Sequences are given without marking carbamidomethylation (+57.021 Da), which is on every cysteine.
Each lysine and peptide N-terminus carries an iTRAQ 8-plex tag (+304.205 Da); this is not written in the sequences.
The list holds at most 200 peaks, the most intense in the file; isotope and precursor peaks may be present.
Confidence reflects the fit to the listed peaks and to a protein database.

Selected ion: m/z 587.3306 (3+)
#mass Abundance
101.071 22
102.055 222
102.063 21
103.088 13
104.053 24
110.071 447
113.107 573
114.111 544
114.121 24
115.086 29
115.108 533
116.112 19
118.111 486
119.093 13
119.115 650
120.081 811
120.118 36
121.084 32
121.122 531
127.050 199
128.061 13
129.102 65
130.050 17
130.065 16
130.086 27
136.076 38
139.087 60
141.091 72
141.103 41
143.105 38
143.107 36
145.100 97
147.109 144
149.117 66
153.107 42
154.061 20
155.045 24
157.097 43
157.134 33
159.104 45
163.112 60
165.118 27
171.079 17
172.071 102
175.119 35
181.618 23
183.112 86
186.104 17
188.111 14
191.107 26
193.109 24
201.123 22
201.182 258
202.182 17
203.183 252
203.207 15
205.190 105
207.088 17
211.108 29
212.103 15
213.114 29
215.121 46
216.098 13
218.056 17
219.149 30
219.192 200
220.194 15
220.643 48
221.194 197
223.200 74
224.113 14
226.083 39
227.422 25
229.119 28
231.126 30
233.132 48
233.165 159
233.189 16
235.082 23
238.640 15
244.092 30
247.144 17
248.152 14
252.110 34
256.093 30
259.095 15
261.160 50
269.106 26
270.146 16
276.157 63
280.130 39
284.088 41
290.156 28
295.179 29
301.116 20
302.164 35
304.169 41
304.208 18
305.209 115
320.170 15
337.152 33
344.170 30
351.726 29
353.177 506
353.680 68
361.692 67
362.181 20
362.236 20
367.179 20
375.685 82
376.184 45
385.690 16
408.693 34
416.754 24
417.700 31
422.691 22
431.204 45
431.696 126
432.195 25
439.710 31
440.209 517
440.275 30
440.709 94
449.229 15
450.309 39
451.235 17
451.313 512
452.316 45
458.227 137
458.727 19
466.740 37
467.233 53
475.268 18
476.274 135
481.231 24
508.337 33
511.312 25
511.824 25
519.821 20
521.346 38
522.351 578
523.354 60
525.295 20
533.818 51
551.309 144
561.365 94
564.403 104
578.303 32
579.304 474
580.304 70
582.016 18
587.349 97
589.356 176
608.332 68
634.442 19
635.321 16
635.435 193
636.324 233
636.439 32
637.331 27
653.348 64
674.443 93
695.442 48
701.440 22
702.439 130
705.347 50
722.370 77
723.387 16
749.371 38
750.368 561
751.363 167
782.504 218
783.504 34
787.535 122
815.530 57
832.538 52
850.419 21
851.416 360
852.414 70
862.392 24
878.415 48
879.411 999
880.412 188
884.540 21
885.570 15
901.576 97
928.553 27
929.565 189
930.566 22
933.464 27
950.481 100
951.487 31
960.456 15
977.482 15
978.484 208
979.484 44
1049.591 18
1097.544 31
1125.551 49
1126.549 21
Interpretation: Q[Ammonia-loss]YGNEVFLAK - 0.70
Measured neutral mass: 1758.970 Da
Peaks accounted for: b5 879.411; tag reporter 119.115; y2 522.351; tag reporter 113.107; b4 750.368; tag reporter 114.111; tag reporter 115.108; tag reporter 121.122; y1 451.313; tag reporter 118.111; b2 579.304; a5 851.416; b3 636.324; E immonium 102.055; y4 782.504; b6 978.484; y3 635.435; b5 isotope 880.412; a2 551.309; whole tag 305.209; a6 950.481; a4 722.370; a5 isotope 852.414; b2 isotope 580.304; a3 608.332; y2 isotope 523.354; b7 1125.551; y1 isotope 452.316; int(EVF) 376.184; b6 isotope 979.484; Y immonium 136.076; tag reporter 120.118; y4 isotope 783.504; y3 isotope 636.439; a6 isotope 951.487; a7 1097.544; b3 isotope 637.331; tag reporter 114.121; b5-NH3 862.392; b7 isotope 1126.549; tag reporter 116.112; b6-H2O 960.456

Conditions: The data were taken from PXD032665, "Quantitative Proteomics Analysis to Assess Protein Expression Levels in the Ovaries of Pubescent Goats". Organism of origin: Capra hircus. Sample details: strain: Anhui white goat; material: ovary; itraq mix: prepubertal and pubertal ovaries. Proteins were subjected to digestion with trypsin. The data come from Q Exactive HF.